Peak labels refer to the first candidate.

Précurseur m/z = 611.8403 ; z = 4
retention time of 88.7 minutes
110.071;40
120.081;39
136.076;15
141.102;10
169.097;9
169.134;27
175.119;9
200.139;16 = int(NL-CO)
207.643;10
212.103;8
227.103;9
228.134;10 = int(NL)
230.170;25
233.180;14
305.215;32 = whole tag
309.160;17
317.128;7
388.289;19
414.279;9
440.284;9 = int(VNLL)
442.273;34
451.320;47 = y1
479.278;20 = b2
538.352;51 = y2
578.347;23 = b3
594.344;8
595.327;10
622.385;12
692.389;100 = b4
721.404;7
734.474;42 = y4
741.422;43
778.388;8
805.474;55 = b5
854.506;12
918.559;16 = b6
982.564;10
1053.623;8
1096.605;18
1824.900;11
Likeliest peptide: (tmtpro)-SSVNLLM(ox)ANLESMPVSK(tmtpro) 50% / (tmtpro)-SSVNLLMANLESM(ox)PVSK(tmtpro) 50%
Protein's organism: Rattus norvegicus
Precursor neutral mass: 2443.332 Da

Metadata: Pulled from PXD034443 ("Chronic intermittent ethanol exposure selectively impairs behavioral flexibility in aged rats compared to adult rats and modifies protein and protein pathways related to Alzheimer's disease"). Species of origin: Rattus norvegicus. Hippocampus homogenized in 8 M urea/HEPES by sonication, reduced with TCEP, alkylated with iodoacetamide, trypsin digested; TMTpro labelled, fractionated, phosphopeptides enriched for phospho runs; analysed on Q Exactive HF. The sample: material: hippocampus; time: young adult (8 weeks old at start); tmt mix: ethanol gavage and water gavage rats; fraction: 12. Proteolysis was carried out with trypsin. The mass spectrometer was Q Exactive HF.